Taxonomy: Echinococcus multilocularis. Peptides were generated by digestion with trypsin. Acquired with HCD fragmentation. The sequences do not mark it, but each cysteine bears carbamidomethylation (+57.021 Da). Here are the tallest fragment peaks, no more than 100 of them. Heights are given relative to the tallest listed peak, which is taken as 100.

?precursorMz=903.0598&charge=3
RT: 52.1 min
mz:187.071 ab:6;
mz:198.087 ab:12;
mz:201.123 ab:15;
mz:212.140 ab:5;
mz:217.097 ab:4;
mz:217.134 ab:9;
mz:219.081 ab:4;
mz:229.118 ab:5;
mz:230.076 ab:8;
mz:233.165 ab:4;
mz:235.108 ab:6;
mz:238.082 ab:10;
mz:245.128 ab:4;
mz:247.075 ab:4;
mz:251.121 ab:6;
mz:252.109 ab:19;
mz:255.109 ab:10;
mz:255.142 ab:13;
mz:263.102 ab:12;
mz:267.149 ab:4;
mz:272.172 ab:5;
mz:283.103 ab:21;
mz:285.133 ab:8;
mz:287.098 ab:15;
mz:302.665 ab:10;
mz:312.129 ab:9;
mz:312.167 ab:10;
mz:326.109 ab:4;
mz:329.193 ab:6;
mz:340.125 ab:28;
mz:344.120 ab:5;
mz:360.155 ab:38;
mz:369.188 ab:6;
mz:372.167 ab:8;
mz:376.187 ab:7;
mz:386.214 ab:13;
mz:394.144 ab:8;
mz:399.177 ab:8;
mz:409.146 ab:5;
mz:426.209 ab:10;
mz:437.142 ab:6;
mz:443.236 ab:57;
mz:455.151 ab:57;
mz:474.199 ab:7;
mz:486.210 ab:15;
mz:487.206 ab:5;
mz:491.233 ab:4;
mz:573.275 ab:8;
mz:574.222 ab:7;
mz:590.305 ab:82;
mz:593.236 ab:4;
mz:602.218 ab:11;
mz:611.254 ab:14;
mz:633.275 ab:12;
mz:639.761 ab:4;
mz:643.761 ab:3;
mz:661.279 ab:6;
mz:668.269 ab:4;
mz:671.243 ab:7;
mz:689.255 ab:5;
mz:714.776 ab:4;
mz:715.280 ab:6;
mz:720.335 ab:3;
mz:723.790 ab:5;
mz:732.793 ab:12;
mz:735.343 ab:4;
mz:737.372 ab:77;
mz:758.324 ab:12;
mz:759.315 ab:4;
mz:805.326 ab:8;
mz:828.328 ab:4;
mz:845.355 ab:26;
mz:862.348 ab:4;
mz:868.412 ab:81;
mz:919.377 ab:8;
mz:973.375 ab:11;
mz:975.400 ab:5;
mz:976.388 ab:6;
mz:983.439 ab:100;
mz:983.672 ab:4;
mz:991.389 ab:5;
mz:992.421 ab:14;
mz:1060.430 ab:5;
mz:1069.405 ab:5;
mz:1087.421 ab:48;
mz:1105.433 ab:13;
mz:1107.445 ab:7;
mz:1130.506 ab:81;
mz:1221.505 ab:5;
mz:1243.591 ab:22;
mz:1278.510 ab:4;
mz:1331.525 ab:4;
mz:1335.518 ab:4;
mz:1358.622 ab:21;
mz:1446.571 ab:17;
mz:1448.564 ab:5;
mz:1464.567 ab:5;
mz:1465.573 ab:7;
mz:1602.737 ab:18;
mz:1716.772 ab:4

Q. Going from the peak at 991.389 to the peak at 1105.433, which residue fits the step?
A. Here the gap is 114.044, a match for asparagine (N) with its residue mass of 114.043.

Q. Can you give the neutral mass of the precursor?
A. 2706.158 Da, i.e. (m/z − 1.00728) × 3.

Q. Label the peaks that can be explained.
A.
  272.172 y2 +PR
  329.193 y3 +G
  386.214 y4 +G
  443.236 y5 +G
  590.305 y6 +F
  737.372 y7 +F
  369.188 y7++
  868.412 y8 +M
  983.439 y9 +D
  1130.506 y10 +F
  1243.591 y11 +I
  1358.622 y12 +D
  1602.737 y14 +PF
  1716.772 y15 +N
  187.071 b2 +EG
  991.389 b10
  1105.433 b11 +N
  1464.567 b14 +PFD
  732.793 b14++
  255.142 y2-NH3
  312.167 y3-NH3
  426.209 y5-NH3
  573.275 y6-NH3
  283.103 b4-H2O
  340.125 b5-H2O
  455.151 b6-H2O
  602.218 b7-H2O
  689.255 b8-H2O
  973.375 b10-H2O
  1087.421 b11-H2O
  593.236 b12-NH3++
  1446.571 b14-H2O
  723.790 b14-H2O++
  201.123 int. DI-CO
  217.097 int. FS-H2O
  217.134 int. PF-CO
  219.081 int. DM-CO
  229.118 int. DI
  230.076 int. GGD
  235.108 int. FS
  245.128 int. PF
  247.075 int. DM
  252.109 int. HN
  263.102 int. DF
  285.133 int. FH
  287.098 int. GGGD
  360.155 int. PFD
  372.167 int. SFH
  376.187 int. FDI
  394.144 int. FDM
  399.177 int. FHN
  474.199 int. NPFD
  486.210 int. SFHN
  1465.573 b14 isotope

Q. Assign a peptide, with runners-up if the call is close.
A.
- EGGGGDFSFHNPFDIFDMFFGGGPR 99%

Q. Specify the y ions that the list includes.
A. y2, y3, y4, y5, y6, y7, y8, y9, y10, y11, y12, y14 and y15.